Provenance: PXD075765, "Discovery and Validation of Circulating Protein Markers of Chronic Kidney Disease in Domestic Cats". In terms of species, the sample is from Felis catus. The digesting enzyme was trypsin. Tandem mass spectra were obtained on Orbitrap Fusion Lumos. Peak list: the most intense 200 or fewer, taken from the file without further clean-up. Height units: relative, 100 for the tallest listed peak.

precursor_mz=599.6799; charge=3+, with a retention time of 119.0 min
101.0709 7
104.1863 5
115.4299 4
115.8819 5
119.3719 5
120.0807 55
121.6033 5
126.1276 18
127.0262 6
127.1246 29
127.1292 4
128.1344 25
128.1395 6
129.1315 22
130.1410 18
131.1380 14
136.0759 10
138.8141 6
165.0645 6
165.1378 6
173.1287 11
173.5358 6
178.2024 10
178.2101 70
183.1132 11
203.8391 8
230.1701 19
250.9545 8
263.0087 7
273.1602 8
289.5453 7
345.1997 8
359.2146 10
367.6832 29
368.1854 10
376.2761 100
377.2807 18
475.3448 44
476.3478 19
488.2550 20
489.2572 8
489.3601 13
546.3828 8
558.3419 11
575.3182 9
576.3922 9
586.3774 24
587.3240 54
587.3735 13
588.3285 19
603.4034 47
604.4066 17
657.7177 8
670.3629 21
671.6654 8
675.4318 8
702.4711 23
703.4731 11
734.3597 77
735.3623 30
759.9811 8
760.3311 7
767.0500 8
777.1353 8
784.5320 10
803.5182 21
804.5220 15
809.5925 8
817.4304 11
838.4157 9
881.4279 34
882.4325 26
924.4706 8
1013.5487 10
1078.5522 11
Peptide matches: {"(+229.16)-EEVM(+15.99)FLTVQVK(+229.16)": "high"}
Mods: a TMT 6/10/11-plex tag on the N-terminus, oxidation on M4 and a TMT 6/10/11-plex tag on K11 | Formula: C76[13C]8H139N15[15N]2O23S | Theoretical neutral mass: 1796.0160 Da | Mass error: +1.1 ppm | Share of listed intensity explained: 67% | Cleavages seen: 10 of 10 | Order taken from the database: none
Interpreted peaks: 101.0709 -> imm Q, 120.0807 -> imm F, 126.1276 -> reporter, 127.1246 -> reporter, 127.1292 -> reporter, 128.1344 -> reporter, 128.1395 -> reporter, 129.1315 -> reporter, 130.1410 -> reporter, 131.1380 -> reporter, 230.1701 -> intact tag, 359.2146 -> b1, 376.2761 -> y1, 377.2807 -> y1 13C, 475.3448 -> y2, 476.3478 -> y2 13C, 488.2550 -> b2, 489.2572 -> b2 13C, 586.3774 -> y3-NH3, 587.3240 -> b3, 588.3285 -> b3 13C, 603.4034 -> y3, 604.4066 -> y3 13C, 670.3629 -> b4-CH4SO, 702.4711 -> y4, 703.4731 -> y4 13C, 734.3597 -> b4, 735.3623 -> b4 13C, 803.5182 -> y5, 804.5220 -> y5 13C, 817.4304 -> b5-CH4SO, 881.4279 -> b5, 882.4325 -> b5 13C